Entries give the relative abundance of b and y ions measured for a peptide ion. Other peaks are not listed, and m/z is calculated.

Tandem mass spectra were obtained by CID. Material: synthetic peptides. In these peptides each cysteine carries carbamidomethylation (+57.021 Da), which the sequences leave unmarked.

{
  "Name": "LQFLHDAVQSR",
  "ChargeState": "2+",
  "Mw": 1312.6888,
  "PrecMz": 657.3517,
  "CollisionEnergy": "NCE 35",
  "mz_values": [242.150, 262.151, 389.218, 390.210, 406.704, 462.751, 489.278, 502.302, 526.780, 536.780, 560.315, 570.296, 600.810, 639.361, 675.342, 754.388, 812.401, 825.425, 924.494, 925.485, 1052.552, 1072.553, 1139.584],
  "intensity_values": [17, 3, 38, 13, 15, 83, 8, 5, 2, 44, 19, 2, 9, 64, 32, 9, 68, 6, 100, 78, 6, 34, 6],
  "assignment": ["b2", "y2", "b3", "y3", "y7²⁺", "b8²⁺", "y4", "b4", "b9²⁺", "y9²⁺", "y5", "b10²⁺", "y10²⁺", "b5", "y6", "b6", "y7", "b7", "b8", "y8", "b9", "y9", "b10"]
}

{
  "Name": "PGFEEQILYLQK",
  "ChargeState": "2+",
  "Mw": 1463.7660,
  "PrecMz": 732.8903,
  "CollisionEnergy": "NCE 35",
  "mz_values": [275.171, 302.150, 388.255, 389.247, 431.193, 517.798, 551.319, 560.235, 655.853, 664.403, 684.364, 688.294, 777.487, 801.378, 905.545, 914.462, 1034.588, 1077.525, 1163.631, 1190.609, 1310.699, 1318.668, 1367.721],
  "intensity_values": [9, 10, 27, 4, 28, 1, 100, 22, 4, 66, 2, 23, 37, 40, 35, 63, 55, 43, 27, 20, 13, 15, 15],
  "assignment": ["y2", "b3", "y3", "y6²⁺", "b4", "y8²⁺", "y4", "b5", "y10²⁺", "y5", "y11²⁺", "b6", "y6", "b7", "y7", "b8", "y8", "b9", "y9", "b10", "y10", "b11", "y11"]
}

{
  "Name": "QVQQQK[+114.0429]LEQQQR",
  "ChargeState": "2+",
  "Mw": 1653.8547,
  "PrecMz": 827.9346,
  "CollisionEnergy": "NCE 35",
  "mz_values": [303.178, 356.193, 431.236, 484.251, 559.295, 586.313, 612.310, 650.342, 688.337, 714.371, 763.905, 801.421, 854.448, 967.532, 1043.559, 1096.575, 1171.618, 1224.633, 1299.676, 1352.692, 1427.735, 1480.750],
  "intensity_values": [24, 10, 58, 10, 52, 1, 6, 13, 86, 24, 17, 100, 10, 10, 38, 7, 24, 14, 14, 13, 4, 6],
  "assignment": ["y2", "b3", "y3", "b4", "y4", "y8²⁺", "b5", "y9²⁺", "y5", "y10²⁺", "y11²⁺", "y6", "b6", "b7", "y7", "b8", "y8", "b9", "y9", "b10", "y10", "b11"]
}

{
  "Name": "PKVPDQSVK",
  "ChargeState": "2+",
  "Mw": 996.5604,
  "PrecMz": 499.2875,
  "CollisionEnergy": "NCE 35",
  "mz_values": [226.155, 325.223, 333.213, 450.761, 461.272, 537.303, 576.299, 673.352, 772.420, 851.462, 900.515],
  "intensity_values": [32, 49, 1, 8, 17, 14, 2, 100, 55, 5, 2],
  "assignment": ["b2", "b3", "y3", "y8²⁺", "y4", "b5", "y5", "y6", "y7", "b8", "y8"]
}

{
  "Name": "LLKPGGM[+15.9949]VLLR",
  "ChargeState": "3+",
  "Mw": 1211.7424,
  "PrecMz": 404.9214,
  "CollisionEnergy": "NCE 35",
  "mz_values": [227.175, 288.203, 357.204, 429.747, 493.794, 500.355, 550.336, 858.487],
  "intensity_values": [8, 2, 3, 14, 100, 3, 17, 2],
  "assignment": ["b2", "y2", "b7²⁺", "y8²⁺", "y9²⁺", "y4", "y10²⁺", "y8"]
}

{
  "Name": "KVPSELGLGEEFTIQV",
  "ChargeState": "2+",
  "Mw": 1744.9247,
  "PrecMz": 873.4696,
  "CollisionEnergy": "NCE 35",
  "mz_values": [246.145, 359.229, 412.255, 460.277, 541.298, 570.301, 607.345, 643.835, 654.382, 694.359, 711.404, 736.388, 750.901, 814.930, 824.488, 865.430, 881.509, 922.452, 1010.552, 1035.536, 1092.557, 1139.594, 1205.641, 1286.663, 1334.684, 1387.710, 1500.794, 1518.769],
  "intensity_values": [2, 5, 2, 4, 6, 1, 6, 3, 20, 11, 8, 10, 37, 74, 50, 4, 3, 13, 17, 5, 20, 19, 9, 24, 2, 24, 100, 32],
  "assignment": ["y2", "y3", "b4", "y4", "b5", "b11²⁺", "y5", "b12²⁺", "b6", "b13²⁺", "b7", "y6", "b14²⁺", "b15²⁺", "b8", "y7", "b9", "y8", "b10", "y9", "y10", "b11", "y11", "b12", "y12", "b13", "b14", "y14"]
}

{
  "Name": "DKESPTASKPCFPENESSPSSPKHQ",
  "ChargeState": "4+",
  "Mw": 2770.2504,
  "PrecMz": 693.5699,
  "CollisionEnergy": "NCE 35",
  "mz_values": [244.129, 284.135, 289.815, 342.177, 373.172, 390.704, 412.230, 434.220, 442.869, 450.212, 460.204, 472.738, 477.736, 509.283, 542.257, 557.257, 596.315, 599.278, 601.280, 606.605, 609.937, 635.616, 652.635, 658.304, 663.800, 674.814, 681.646, 683.347, 705.325, 712.326, 723.340, 729.341, 739.008, 754.999, 771.359, 780.400, 785.860, 787.861, 816.373, 830.048, 843.383, 844.883, 865.876, 867.432, 875.734, 909.404, 914.402, 944.468, 952.920, 954.464, 978.449, 996.436, 1021.965, 1057.484, 1083.506, 1088.479, 1108.008, 1131.995, 1156.534, 1244.568, 1348.620],
  "intensity_values": [5, 7, 3, 1, 12, 45, 1, 12, 2, 1, 12, 2, 7, 14, 2, 2, 10, 6, 5, 15, 19, 4, 3, 9, 2, 15, 3, 7, 3, 8, 4, 7, 4, 1, 34, 61, 4, 28, 9, 2, 100, 29, 3, 14, 8, 30, 38, 33, 18, 15, 9, 43, 4, 3, 2, 1, 1, 2, 2, 3, 1],
  "assignment": ["b2", "y2", "y8³⁺", "y6²⁺", "b3", "y7²⁺", "y3", "y8²⁺", "y12³⁺", "b12³⁺", "b4", "b9²⁺", "y9²⁺", "y4", "y10²⁺", "b5", "y5", "y11²⁺", "b11²⁺", "b16³⁺", "y16³⁺", "b17³⁺", "y17³⁺", "b6", "y12²⁺", "b12²⁺", "y18³⁺", "y6", "y19³⁺", "y13²⁺", "b13²⁺", "b7", "y20³⁺", "b21³⁺", "y21³⁺", "y7", "y14²⁺", "b14²⁺", "b8", "b23³⁺", "y23³⁺", "b15²⁺", "y15²⁺", "y8", "b24³⁺", "b16²⁺", "y16²⁺", "b9", "b17²⁺", "y9", "y17²⁺", "b18²⁺", "y18²⁺", "y19²⁺", "y10", "b20²⁺", "y20²⁺", "b21²⁺", "y21²⁺", "b23²⁺", "b12"]
}

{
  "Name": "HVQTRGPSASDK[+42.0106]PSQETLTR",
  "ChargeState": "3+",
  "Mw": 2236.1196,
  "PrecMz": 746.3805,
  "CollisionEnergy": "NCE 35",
  "mz_values": [237.135, 276.167, 389.251, 432.228, 466.241, 467.746, 490.298, 511.262, 551.299, 568.776, 608.812, 619.341, 622.342, 652.328, 653.829, 679.363, 687.847, 702.355, 731.363, 808.400, 809.900, 834.432, 863.448, 874.422, 886.450, 924.945, 931.484, 934.485, 936.974, 981.487, 1001.003, 1021.517, 1032.011, 1050.538, 1101.590, 1136.544, 1216.617, 1303.649, 1306.650],
  "intensity_values": [8, 1, 2, 2, 9, 2, 7, 3, 5, 34, 1, 5, 3, 1, 29, 2, 2, 7, 2, 1, 3, 8, 1, 6, 4, 2, 52, 4, 13, 3, 100, 2, 2, 36, 22, 5, 2, 2, 6],
  "assignment": ["b2", "y2", "y3", "b8²⁺", "b4", "b9²⁺", "y4", "b10²⁺", "y9²⁺", "b11²⁺", "y10²⁺", "y5", "b5", "y11²⁺", "b12²⁺", "b6", "y12²⁺", "b13²⁺", "y13²⁺", "y15²⁺", "b15²⁺", "y7", "b8", "b16²⁺", "y16²⁺", "b17²⁺", "y8", "b9", "y17²⁺", "b18²⁺", "y18²⁺", "b10", "b19²⁺", "y19²⁺", "y9", "b11", "y10", "y11", "b12"]
}

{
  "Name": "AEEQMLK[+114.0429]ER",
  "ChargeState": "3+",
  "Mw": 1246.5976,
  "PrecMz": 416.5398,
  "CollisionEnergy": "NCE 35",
  "mz_values": [175.119, 201.087, 273.653, 304.162, 330.130, 395.716, 458.188, 459.745, 472.729, 524.266, 537.250, 546.299, 589.229, 659.383, 702.313, 790.424],
  "intensity_values": [5, 29, 15, 19, 19, 14, 10, 6, 4, 100, 1, 33, 37, 6, 4, 4],
  "assignment": ["y1", "b2", "y3²⁺", "y2", "b3", "y5²⁺", "b4", "y6²⁺", "b7²⁺", "y7²⁺", "b8²⁺", "y3", "b5", "y4", "b6", "y5"]
}

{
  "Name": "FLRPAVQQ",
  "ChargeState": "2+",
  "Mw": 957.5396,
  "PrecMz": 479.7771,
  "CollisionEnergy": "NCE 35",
  "mz_values": [147.076, 257.660, 261.160, 275.135, 342.713, 374.203, 406.243, 406.742, 417.261, 445.241, 542.293, 585.351, 684.419, 698.394, 812.478],
  "intensity_values": [21, 23, 8, 23, 2, 6, 2, 33, 64, 1, 64, 11, 75, 18, 100],
  "assignment": ["y1", "b4²⁺", "b2", "y2", "b6²⁺", "y3", "y7²⁺", "b7²⁺", "b3", "y4", "y5", "b5", "b6", "y6", "b7"]
}

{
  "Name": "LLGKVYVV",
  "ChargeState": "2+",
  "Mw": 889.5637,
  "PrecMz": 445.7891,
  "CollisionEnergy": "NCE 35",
  "mz_values": [217.155, 227.175, 380.218, 387.250, 389.247, 412.292, 511.360, 664.403, 674.424, 773.492, 777.487],
  "intensity_values": [3, 29, 1, 14, 2, 2, 2, 100, 8, 47, 6],
  "assignment": ["y2", "b2", "y3", "b7²⁺", "y7²⁺", "b4", "b5", "y6", "b6", "b7", "y7"]
}